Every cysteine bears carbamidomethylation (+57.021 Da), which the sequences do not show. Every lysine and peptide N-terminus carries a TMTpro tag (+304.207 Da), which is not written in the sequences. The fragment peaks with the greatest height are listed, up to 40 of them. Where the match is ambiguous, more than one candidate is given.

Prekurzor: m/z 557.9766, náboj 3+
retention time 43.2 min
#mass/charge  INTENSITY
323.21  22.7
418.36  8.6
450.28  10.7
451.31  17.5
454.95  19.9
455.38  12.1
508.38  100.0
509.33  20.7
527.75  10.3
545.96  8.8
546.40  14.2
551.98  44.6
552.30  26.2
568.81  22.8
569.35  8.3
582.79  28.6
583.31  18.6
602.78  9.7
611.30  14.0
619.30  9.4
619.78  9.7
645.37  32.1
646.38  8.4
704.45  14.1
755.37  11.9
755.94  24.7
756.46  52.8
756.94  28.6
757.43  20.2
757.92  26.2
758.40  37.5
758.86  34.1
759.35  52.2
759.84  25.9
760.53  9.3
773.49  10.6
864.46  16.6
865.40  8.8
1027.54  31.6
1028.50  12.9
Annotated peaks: y1 = 451.31 | y2 = 508.38 | y3 = 645.37 | y3^2 = 323.21 | b1 = 418.36 | b2 = 546.40 | b4 = 704.45 | b5 = 864.46 | b6 = 1027.54 | b7^2 = 582.79 | b8^2 = 611.30 | parent-18^3 = 551.98 | y2 isotope = 509.33 | y3 isotope = 646.38 | b5 isotope = 865.40 | b6 isotope = 1028.50
Top hit: IQGTCYHGK 99%
Modifications: only the fixed ones | Molecular formula: C61[13C]14H120N16[15N]4O20S | Calculated mass: 1670.9060 Da | Intensity explained: 44% | Bond coverage: 7 of 8 | Protein match: Beta-defensin 1 (DEFB1, O18794) | Protein's organism: Macaca mulatta

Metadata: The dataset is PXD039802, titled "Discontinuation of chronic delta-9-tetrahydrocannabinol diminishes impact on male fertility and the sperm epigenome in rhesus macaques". Origin (species): Macaca mulatta. Recorded for this sample: run type: fraction series; material: seminal fluid; mixed conditions: pre-THC, moderate THC, heavy THC and post-discontinuation samples plus pooled reference. Proteins were cut into peptides with trypsin. Which instrument? Orbitrap Fusion. Fragment tolerance: 0.5 m/z.